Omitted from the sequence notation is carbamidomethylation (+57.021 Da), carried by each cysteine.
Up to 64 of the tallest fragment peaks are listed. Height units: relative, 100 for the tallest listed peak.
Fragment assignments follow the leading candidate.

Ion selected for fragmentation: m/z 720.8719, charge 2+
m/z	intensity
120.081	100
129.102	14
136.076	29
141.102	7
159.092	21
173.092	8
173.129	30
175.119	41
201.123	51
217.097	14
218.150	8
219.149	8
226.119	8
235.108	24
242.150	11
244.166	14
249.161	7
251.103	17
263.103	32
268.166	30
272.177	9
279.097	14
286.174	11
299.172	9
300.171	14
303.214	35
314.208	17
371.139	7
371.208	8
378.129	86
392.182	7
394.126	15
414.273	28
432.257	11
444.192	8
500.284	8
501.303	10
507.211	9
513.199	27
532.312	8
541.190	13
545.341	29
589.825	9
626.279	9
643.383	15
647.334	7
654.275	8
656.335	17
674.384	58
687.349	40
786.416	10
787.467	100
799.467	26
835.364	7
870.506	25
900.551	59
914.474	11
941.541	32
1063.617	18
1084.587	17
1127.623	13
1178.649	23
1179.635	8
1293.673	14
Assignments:
y1: 175.119
y2: 303.214
y3: 432.257
y4: 545.341
y5: 674.384
y6: 787.467
y7: 900.551
y8: 1063.617
y8²⁺: 532.312
y9: 1178.649
y9²⁺: 589.825
y10: 1293.673
y10²⁺: 647.334
b2: 263.103
b3: 378.129
b4: 541.190
b5: 654.275
a2: 235.108
a4: 513.199
a5: 626.279
int. DY-CO: 251.103
int. DY: 279.097
int. DYL: 392.182
int. DDY: 394.126
int. DDYL: 507.211
Imm-F: 120.081
Imm-Y: 136.076
Putative IDs:
#1 FDDYLLELEKR, 99%
Modified residues: none
Formula: C66H101N15O21
Mass error: -0.3 ppm
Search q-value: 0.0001
Source protein: Uncharacterized protein (MXAN_4157, Q1D4U1)
Location: 114-124
Protein's organism: Myxococcus xanthus
Measured neutral mass: 1439.729 Da

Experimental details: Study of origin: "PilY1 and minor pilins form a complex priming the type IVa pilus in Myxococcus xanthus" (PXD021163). This one is from Myxococcus xanthus DK 1622. The peptides come from proteins digested with trypsin. Data acquired on Q Exactive.